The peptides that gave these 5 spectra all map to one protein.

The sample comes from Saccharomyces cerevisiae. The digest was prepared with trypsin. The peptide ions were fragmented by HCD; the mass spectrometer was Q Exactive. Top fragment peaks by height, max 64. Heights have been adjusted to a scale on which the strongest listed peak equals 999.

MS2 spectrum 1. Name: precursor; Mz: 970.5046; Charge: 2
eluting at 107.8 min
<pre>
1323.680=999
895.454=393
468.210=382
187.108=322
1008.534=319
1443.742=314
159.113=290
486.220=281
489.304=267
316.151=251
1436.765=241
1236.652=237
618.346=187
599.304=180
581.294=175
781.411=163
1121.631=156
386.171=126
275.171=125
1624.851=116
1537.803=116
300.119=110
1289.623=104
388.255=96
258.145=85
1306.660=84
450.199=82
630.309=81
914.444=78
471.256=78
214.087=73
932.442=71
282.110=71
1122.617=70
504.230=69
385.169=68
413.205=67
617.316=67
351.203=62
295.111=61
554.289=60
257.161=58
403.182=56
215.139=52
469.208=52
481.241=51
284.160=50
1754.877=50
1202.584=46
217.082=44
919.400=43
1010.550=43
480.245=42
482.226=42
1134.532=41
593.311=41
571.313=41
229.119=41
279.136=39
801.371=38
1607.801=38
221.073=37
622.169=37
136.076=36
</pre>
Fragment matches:
275.171  y2
388.255  y3
489.304  y4
618.346  y5
781.411  y6
895.454  y7
1008.534  y8
1121.631  y9
1236.652  y10
1323.680  y11
1436.765  y12
1537.803  y13
1624.851  y14
187.108  b2
316.151  b3
403.182  b4
504.230  b5
617.316  b6
257.161  y2-H2O
258.145  y2-NH3
1306.660  y11-NH3
385.169  b4-H2O
486.220  b5-H2O
599.304  b6-H2O
801.371  b8-H2O
914.444  b9-H2O
159.113  a2
215.139  TI internal
217.082  ES internal
229.119  VE internal
136.076  Y immonium
Hits: {"SVESTISDLLNYETLQK": "90%"}

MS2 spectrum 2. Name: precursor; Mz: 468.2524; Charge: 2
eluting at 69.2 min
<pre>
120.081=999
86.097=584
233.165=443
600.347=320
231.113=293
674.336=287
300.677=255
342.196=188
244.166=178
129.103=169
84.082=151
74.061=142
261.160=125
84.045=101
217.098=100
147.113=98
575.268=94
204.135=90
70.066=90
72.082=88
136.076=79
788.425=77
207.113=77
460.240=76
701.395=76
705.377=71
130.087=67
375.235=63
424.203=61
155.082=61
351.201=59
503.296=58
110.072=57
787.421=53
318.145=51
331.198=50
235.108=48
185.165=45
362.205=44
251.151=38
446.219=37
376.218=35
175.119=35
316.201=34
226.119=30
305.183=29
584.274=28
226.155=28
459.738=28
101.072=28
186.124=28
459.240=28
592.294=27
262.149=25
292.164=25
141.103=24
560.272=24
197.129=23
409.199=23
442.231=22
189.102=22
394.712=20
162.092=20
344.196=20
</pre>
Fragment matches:
175.119  y1
262.149  y2
375.235  y3
503.296  y4
600.347  y5
300.677  y5++
701.395  y6
351.201  y6++
788.425  y7
235.108  b2
292.164  y5-NH3++
342.196  y6-H2O++
217.098  b2-H2O
318.145  b3-H2O
207.113  a2
459.738  parent-NH3++
226.119  PQ internal
70.066  P immonium
74.061  T immonium
84.045  Q-NH3 immonium
86.097  L/I immonium
101.072  Q immonium
120.081  F immonium
Hits: {"FSTPQISR": "99%"}

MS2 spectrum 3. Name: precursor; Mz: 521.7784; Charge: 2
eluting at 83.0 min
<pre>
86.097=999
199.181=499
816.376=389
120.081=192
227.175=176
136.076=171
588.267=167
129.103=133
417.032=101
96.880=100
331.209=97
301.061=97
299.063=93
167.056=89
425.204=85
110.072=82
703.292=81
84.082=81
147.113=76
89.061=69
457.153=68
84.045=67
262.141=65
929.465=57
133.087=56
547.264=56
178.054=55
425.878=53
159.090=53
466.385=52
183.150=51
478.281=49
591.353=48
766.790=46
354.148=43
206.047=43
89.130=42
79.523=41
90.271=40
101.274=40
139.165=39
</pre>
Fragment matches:
147.113  y1
262.141  y2
425.204  y3
588.267  y4
703.292  y5
816.376  y6
929.465  y7
227.175  b2
129.103  y1-H2O
199.181  a2
84.082  K-NH3 immonium
86.097  L/I immonium
136.076  Y immonium
Hits: {"IILDYYDK": "99%"}

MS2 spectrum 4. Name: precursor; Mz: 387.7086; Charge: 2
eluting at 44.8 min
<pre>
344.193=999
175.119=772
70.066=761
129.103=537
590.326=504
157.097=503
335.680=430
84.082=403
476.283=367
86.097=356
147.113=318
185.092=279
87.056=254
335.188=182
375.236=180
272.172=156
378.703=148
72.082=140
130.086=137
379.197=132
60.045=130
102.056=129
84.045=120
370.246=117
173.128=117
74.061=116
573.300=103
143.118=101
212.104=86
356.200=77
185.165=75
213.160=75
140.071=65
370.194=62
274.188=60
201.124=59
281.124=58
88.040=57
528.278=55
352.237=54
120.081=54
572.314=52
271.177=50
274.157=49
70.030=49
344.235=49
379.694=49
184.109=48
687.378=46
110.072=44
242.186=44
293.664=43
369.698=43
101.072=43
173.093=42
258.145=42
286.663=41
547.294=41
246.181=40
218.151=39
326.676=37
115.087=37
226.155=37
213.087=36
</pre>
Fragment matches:
175.119  y1
274.188  y2
375.236  y3
476.283  y4
590.326  y5
687.378  y6
344.193  y6++
185.092  b2
572.314  y5-H2O
573.300  y5-NH3
286.663  y5-H2O++
335.188  y6-H2O++
335.680  y6-NH3++
281.124  b3-H2O
60.045  a1
157.097  a2
378.703  parent-H2O++
379.197  parent-NH3++
173.128  TV-CO internal
184.109  PN-CO internal
201.124  TV internal
212.104  PN internal
70.066  P immonium
72.082  V immonium
74.061  T immonium
87.056  N immonium
Hits: {"SPNTTVR": "99%"}

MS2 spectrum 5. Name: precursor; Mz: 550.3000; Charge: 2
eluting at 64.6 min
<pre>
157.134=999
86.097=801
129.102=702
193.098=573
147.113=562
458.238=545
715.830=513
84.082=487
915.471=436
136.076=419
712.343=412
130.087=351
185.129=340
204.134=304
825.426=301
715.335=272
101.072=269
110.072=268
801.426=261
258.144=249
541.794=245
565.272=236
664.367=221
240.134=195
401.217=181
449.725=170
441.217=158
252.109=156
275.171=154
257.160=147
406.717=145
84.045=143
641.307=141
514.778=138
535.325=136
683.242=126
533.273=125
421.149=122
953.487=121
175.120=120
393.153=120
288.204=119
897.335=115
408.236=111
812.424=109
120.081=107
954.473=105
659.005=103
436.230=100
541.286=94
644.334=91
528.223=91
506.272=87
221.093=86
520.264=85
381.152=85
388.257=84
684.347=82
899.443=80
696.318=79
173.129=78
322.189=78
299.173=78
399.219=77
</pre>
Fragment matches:
147.113  y1
275.171  y2
388.257  y3
535.325  y4
664.367  y5
801.426  y6
401.217  y6++
915.471  y7
458.238  y7++
514.778  y8++
185.129  b2
299.173  b3
436.230  b4
565.272  b5
712.343  b6
825.426  b7
953.487  b8
129.102  y1-H2O
130.087  y1-NH3
257.160  y2-H2O
258.144  y2-NH3
449.725  y7-NH3++
506.272  y8-NH3++
157.134  a2
408.236  a4
684.347  a6
252.109  NH internal
381.152  NHE internal
528.223  NHEF internal
84.045  E-H2O immonium
84.082  K-NH3 immonium
86.097  L/I immonium
101.072  Q immonium
110.072  H immonium
120.081  F immonium
Hits: {"AINHEFLQK": "99%"}

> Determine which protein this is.
Endonuclease CUE2 (CUE2, P36075).

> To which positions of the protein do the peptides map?
SVESTISDLLNYETLQK (85-101), IILDYYDK (161-168), SPNTTVR (183-189), AINHEFLQK (247-255), FSTPQISR (306-313).

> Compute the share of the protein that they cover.
49 of the 443 residues, or 11%.